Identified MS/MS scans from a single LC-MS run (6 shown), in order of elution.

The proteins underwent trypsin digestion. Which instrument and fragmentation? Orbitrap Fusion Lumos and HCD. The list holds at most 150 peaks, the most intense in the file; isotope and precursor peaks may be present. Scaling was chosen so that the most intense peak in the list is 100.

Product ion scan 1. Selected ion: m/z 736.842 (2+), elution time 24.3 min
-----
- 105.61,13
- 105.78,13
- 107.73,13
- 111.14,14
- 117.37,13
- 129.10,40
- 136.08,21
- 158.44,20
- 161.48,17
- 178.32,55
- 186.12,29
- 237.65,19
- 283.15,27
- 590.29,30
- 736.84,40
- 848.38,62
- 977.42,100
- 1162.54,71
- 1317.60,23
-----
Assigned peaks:
- 136.08: imm Y
- 186.12: internal GK
- 283.15: a2
- 590.29: y5
- 848.38: y7
- 977.42: y8
- 1162.54: y10
Possible sequences:
  YFGKEEETAENR	0.90
Calculated monoisotopic mass: 1471.6579 Da
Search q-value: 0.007

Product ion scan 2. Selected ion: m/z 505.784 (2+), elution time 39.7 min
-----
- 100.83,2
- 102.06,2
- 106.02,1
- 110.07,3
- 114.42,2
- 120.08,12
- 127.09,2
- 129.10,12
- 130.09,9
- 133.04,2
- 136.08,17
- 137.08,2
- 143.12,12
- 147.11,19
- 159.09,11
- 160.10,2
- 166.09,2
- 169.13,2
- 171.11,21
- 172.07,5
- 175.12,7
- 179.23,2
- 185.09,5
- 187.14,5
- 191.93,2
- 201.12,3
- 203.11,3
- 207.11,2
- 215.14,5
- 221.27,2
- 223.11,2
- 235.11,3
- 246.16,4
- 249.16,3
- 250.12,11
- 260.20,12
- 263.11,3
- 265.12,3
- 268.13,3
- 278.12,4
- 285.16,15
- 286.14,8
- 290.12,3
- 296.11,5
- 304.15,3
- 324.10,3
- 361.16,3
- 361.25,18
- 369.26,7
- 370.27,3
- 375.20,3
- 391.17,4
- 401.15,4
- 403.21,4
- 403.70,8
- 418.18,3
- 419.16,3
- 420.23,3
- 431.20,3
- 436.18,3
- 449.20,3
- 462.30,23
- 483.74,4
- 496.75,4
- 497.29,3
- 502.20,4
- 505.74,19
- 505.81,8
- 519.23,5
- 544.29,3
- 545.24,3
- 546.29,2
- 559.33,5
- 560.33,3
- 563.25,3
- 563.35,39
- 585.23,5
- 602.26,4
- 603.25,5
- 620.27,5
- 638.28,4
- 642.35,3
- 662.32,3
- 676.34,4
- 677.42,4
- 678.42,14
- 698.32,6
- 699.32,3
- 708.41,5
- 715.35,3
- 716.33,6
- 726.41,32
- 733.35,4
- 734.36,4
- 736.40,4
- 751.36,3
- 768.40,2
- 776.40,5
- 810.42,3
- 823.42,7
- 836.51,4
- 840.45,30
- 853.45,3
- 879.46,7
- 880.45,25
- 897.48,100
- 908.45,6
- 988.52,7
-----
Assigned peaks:
- 129.10: y1-H2O
- 130.09: y1-NH3
- 136.08: imm Y
- 137.08: imm Y M+1
- 143.12: a2
- 147.11: y1
- 171.11: b2
- 172.07: internal GN
- 185.09: internal TT-H2O
- 187.14: internal TI-CO
- 203.11: internal TT
- 215.14: internal TI
- 250.12: internal NY-CO
- 260.20: y2
- 265.12: internal YT
- 268.13: b3-NH3
- 278.12: internal NY
- 285.16: b3
- 286.14: internal TTT-H2O
- 304.15: internal TTT
- 361.25: y3
- 431.20: b4-NH3
- 462.30: y4
- 563.35: y5
- 708.41: y6-H2O
- 726.41: y6
- 733.35: b7-H2O
- 734.36: b7-H2O M+1
- 751.36: b7
- 823.42: y7-NH3
- 840.45: y7
- 879.46: y8-H2O
- 880.45: y8-NH3
- 897.48: y8
Possible sequences:
  LGNYTTTIK	0.99
Calculated monoisotopic mass: 1009.5444 Da
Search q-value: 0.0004

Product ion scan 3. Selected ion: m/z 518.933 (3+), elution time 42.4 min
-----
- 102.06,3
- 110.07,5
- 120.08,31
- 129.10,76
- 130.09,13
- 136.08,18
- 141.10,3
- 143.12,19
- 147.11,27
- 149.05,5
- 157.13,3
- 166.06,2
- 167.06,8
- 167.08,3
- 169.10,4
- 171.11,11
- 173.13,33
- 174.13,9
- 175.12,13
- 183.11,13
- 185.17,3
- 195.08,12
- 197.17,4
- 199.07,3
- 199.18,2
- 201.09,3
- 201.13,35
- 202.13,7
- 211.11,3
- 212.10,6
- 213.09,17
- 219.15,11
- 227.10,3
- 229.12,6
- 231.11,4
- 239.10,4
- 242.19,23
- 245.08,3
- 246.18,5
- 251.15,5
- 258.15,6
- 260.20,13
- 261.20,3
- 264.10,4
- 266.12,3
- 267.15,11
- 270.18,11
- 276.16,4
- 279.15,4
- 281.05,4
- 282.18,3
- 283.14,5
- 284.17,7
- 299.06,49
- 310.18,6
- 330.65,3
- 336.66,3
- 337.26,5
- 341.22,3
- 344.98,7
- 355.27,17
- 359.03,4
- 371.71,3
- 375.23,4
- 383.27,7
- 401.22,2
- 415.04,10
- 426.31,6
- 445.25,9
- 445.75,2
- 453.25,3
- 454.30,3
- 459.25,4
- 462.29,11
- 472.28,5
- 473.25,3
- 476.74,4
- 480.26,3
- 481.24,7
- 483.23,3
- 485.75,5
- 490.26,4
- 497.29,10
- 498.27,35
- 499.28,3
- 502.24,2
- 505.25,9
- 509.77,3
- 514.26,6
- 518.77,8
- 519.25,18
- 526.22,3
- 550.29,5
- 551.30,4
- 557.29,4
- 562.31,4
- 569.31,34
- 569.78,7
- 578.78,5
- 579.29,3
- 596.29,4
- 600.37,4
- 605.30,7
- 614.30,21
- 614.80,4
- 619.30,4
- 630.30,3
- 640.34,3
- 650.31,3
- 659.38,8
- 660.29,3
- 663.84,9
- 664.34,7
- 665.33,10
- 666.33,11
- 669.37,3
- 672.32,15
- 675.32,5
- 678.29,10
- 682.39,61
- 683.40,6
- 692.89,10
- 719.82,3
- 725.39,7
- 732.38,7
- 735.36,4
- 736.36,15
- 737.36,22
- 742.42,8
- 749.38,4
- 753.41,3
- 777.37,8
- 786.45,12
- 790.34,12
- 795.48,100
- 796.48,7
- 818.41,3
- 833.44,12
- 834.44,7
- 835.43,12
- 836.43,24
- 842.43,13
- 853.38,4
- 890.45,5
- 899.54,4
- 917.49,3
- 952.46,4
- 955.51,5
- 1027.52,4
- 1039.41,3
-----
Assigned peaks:
- 102.06: a1
- 110.07: imm H
- 129.10: y1-H2O
- 130.09: y1-NH3
- 147.11: y1
- 201.13: a2
- 202.13: a2 M+1
- 211.11: b2-H2O
- 229.12: b2
- 258.15: y2-H2O
- 276.16: y2
- 310.18: b3-H2O
- 375.23: y3
- 476.74: y8-H2O++
- 485.75: y8++
- 490.26: y4
- 505.25: y9-H2O++
- 514.26: y9++
- 569.78: y10-H2O++
- 578.78: y10++
- 605.30: y11-H2O++
- 614.30: y11++
- 614.80: y11++ M+1
- 619.30: y5
- 663.84: y12++
- 732.38: y6
- 833.44: y7
- 834.44: y7 M+1
- 1027.52: y9
Possible sequences:
  EVVAEGHTIEDVEK	0.99
Calculated monoisotopic mass: 1553.7573 Da
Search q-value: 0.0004

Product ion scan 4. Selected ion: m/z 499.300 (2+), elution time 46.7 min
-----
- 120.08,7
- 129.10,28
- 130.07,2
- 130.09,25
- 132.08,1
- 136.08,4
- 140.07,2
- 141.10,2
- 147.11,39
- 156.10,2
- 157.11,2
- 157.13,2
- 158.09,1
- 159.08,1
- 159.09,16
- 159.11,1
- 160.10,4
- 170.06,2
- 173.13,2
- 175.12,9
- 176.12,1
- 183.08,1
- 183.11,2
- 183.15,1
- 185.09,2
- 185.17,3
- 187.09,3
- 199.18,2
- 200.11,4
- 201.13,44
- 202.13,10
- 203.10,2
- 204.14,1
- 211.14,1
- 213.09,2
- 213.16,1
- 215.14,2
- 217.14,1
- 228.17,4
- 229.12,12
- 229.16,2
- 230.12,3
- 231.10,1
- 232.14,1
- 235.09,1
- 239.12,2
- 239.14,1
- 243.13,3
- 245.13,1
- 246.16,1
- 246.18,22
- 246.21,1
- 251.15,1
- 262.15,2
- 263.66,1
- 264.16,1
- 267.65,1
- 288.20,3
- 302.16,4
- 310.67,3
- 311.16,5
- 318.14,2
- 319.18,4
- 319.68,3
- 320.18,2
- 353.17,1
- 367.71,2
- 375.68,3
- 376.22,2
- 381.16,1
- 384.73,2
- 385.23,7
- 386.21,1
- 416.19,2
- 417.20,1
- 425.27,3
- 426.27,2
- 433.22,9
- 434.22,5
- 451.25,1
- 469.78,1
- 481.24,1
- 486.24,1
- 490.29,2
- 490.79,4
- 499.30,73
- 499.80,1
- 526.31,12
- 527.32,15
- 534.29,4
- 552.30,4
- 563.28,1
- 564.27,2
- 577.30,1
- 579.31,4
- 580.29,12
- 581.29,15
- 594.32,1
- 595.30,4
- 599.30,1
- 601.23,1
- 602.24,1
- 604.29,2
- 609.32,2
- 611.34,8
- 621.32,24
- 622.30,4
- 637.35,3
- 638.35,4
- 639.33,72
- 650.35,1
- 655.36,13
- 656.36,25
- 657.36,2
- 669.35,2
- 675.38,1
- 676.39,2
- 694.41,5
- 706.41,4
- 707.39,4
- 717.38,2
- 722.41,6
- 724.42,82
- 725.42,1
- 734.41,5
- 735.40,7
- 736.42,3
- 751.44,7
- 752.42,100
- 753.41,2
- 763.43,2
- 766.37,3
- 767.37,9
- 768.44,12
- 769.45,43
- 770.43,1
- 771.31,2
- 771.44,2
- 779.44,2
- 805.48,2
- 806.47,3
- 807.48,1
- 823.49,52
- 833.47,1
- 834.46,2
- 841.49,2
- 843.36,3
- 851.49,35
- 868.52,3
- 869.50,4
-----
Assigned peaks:
- 120.08: imm F
- 129.10: y1-H2O
- 130.09: y1-NH3
- 147.11: y1
- 215.14: y4-NH3++
- 228.17: y2-H2O
- 229.16: y2-NH3
- 246.18: y2
- 267.65: b4-H2O++
- 311.16: b5-H2O++
- 367.71: b6-H2O++
- 451.25: b3
- 490.29: precursor-H2O++
- 490.79: precursor-NH3++
- 499.30: precursor++
- 499.80: precursor++ M+1
- 534.29: b4-H2O
- 552.30: b4
- 611.34: a5
- 621.32: b5-H2O
- 622.30: b5-NH3
- 639.33: b5
- 694.41: y6
- 724.42: a6
- 725.42: a6 M+1
- 734.41: b6-H2O
- 735.40: b6-NH3
- 752.42: b6
- 753.41: b6 M+1
- 823.49: a7
- 833.47: b7-H2O
- 834.46: b7-NH3
- 841.49: y7
- 851.49: b7
Possible sequences:
  RFFTSIVK	0.99
Calculated monoisotopic mass: 996.5757 Da
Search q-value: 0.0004

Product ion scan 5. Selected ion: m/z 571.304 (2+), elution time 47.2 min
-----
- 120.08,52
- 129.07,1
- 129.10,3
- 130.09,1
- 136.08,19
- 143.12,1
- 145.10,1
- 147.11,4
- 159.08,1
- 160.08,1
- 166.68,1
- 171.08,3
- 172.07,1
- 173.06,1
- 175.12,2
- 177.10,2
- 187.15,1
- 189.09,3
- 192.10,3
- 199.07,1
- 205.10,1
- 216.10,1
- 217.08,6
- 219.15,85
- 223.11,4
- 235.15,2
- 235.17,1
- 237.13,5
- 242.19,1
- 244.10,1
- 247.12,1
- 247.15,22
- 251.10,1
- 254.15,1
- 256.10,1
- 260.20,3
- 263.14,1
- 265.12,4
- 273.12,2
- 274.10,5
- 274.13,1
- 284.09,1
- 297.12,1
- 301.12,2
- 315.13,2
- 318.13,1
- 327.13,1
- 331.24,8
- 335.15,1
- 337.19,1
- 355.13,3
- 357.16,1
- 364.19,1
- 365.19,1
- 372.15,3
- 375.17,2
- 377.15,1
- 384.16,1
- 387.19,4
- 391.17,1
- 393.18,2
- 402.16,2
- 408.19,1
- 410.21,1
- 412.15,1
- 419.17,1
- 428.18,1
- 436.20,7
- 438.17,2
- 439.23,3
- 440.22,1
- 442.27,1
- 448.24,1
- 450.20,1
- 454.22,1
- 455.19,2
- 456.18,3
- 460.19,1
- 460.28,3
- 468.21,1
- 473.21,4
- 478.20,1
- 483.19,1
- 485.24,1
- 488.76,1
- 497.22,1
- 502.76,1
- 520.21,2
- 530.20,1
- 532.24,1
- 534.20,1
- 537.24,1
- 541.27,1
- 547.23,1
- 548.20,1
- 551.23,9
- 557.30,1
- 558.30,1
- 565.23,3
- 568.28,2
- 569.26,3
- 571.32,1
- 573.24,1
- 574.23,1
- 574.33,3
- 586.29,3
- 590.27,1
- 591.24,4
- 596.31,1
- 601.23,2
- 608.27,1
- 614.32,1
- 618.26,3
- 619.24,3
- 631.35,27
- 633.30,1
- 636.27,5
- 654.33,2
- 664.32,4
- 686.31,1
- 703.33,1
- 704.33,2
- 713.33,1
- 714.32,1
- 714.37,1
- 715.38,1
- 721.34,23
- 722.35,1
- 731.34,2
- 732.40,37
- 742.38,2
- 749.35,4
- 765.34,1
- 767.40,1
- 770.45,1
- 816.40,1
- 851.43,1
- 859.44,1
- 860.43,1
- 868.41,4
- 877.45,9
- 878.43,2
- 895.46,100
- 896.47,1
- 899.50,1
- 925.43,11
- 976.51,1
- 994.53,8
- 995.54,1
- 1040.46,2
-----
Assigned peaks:
- 120.08: imm F
- 129.10: y1-H2O
- 130.09: y1-NH3
- 136.08: imm Y
- 147.11: y1
- 159.08: internal TG
- 172.07: internal GN
- 216.10: internal NE-CO
- 219.15: a2
- 235.15: internal VY-CO
- 237.13: internal YT-CO
- 242.19: y2-H2O
- 244.10: internal NE
- 247.15: b2
- 260.20: y2
- 263.14: internal VY
- 265.12: internal YT
- 273.12: internal TGN
- 297.12: internal NEA-H2O
- 301.12: internal GNE
- 315.13: internal NEA
- 331.24: y3
- 364.19: internal VYT
- 372.15: internal GNEA
- 402.16: internal TGNE
- 410.21: b3
- 439.23: y8-H2O++
- 442.27: y4-H2O
- 448.24: y8++
- 460.28: y4
- 488.76: y9-H2O++
- 557.30: y5-NH3
- 568.28: b5
- 574.33: y5
- 614.32: y6-NH3
- 631.35: y6
- 664.32: b6-H2O
- 732.40: y7
- 877.45: y8-H2O
- 878.43: y8-NH3
- 895.46: y8
- 994.53: y9
- 995.54: y9 M+1
Possible sequences:
  FVYTGNEALK	0.99
Calculated monoisotopic mass: 1140.5815 Da
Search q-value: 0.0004
Probably mixed in: TDGFGIDTC[Carbamidomethyl]R/2 at m/z 571.26, with y1 175.12, b2 217.08, b3 274.10, y2 335.15, y3 436.20, b5 478.20, y4 551.23, y6 721.34, y7 868.41, y8 925.43, y9 1040.46

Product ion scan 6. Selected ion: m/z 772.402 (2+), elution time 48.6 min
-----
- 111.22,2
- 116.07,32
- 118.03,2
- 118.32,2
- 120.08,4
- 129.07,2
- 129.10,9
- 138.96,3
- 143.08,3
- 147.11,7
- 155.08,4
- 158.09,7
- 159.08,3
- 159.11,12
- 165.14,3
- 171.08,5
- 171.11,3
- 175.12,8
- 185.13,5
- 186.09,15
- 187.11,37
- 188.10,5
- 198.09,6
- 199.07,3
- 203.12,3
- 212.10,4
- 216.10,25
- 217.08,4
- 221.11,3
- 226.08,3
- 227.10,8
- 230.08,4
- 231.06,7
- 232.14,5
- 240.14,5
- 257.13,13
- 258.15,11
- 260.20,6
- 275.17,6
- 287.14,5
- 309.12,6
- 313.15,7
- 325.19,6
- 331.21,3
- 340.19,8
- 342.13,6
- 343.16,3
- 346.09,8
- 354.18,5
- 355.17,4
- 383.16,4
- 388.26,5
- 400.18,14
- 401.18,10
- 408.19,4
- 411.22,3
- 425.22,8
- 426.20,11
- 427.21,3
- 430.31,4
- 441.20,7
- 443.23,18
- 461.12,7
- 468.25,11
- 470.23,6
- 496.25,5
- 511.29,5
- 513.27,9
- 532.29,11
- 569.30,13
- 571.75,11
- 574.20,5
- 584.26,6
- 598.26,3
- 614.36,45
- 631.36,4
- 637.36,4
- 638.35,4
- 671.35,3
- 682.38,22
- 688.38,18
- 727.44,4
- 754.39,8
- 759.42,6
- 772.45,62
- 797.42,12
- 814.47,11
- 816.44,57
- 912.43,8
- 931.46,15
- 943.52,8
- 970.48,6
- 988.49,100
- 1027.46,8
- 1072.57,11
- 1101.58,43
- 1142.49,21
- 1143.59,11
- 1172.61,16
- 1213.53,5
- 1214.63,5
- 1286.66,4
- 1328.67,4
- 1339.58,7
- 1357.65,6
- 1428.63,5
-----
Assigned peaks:
- 129.07: internal GA
- 158.09: y1-NH3
- 159.11: a2
- 171.11: internal VA
- 175.12: y1
- 185.13: internal AI
- 186.09: internal AN
- 187.11: b2
- 230.08: internal GDG
- 232.14: y2
- 240.14: b3-H2O
- 257.13: internal ANA
- 258.15: b3
- 331.21: y3
- 343.16: internal IGDG
- 354.18: b4-H2O
- 355.17: b4-NH3
- 425.22: b5-H2O
- 426.20: b5-NH3
- 427.21: b5-NH3 M+1
- 443.23: b5
- 532.29: y5
- 631.36: y6
- 671.35: y7-NH3
- 688.38: y7
- 759.42: y8
- 816.44: y9
- 931.46: y10
- 970.48: y11-H2O
- 988.49: y11
- 1101.58: y12
- 1172.61: y13
- 1286.66: y14
Possible sequences:
  SVANAIGDGAGVSNVGR	0.99
Calculated monoisotopic mass: 1542.7750 Da
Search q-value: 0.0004
Probably mixed in: NTNAAEESLPEIQK/2 at m/z 772.39, with y1 147.11, b2 216.10, y2 275.17, y3 388.26, b4 401.18, y5 614.36, y6 727.44, y7 814.47, y8 943.52, y9 1072.57